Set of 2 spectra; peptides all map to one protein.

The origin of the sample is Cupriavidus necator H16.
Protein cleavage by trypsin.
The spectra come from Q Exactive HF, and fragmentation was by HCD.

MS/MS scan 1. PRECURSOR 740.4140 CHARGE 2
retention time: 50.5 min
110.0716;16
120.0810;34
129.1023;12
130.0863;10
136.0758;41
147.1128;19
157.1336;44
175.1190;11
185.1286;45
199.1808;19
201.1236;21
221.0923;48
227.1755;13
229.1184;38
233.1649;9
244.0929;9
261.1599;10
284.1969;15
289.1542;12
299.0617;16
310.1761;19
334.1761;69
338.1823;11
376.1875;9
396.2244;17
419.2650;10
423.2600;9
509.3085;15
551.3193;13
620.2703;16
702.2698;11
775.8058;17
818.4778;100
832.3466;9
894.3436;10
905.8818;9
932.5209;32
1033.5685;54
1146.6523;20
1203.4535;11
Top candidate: YGLLTNPGLQIYK, high
Peak identities:
129.1023 y1-H2O
130.0863 y1-NH3
136.0758 imm Y
147.1128 y1
199.1808 LL-CO internal
221.0923 b2
227.1755 LL internal
284.1969 GLL internal
310.1761 y2
334.1761 b3
396.2244 PGLQ internal
423.2600 y3
509.3085 PGLQI internal
551.3193 y4
818.4778 y7
932.5209 y8
1033.5685 y9
1146.6523 y10

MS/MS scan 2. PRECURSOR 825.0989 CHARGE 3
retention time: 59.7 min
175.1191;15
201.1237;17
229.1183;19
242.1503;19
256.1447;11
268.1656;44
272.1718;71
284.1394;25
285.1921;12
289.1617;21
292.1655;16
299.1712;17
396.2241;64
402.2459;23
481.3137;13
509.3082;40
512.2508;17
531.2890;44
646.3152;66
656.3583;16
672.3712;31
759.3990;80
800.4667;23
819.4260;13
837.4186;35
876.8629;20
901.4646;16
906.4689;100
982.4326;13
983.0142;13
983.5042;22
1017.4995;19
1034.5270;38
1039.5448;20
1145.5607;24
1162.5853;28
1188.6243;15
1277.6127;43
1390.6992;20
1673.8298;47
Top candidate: PGLQIYKPWLDQQFIDELGGR, high
Peak identities:
175.1191 y1
201.1237 LD-CO internal
229.1183 LD internal
242.1503 LQ internal
256.1447 PW-CO internal
268.1656 b3
284.1394 PW internal
289.1617 y3
292.1655 YK internal
299.1712 GLQ internal
396.2241 b4
402.2459 y4
481.3137 a5
509.3082 b5
512.2508 PWLD internal
531.2890 y5
646.3152 y6
656.3583 b11++
672.3712 b6
759.3990 y7
800.4667 b7
819.4260 prec-NH3+++
837.4186 y14++
901.4646 y15++
906.4689 y8
1017.4995 y9-NH3
1034.5270 y9
1039.5448 y17++
1145.5607 y10-NH3
1162.5853 y10
1188.6243 y20++
1277.6127 y11
1390.6992 y12
1673.8298 y14

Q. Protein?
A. Argininosuccinate synthase (argG, Q0JY61).

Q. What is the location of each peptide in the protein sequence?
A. YGLLTNPGLQIYK (143-155), PGLQIYKPWLDQQFIDELGGR (149-169).

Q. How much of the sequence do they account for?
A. Coverage: 27 of 441 residues, 6%.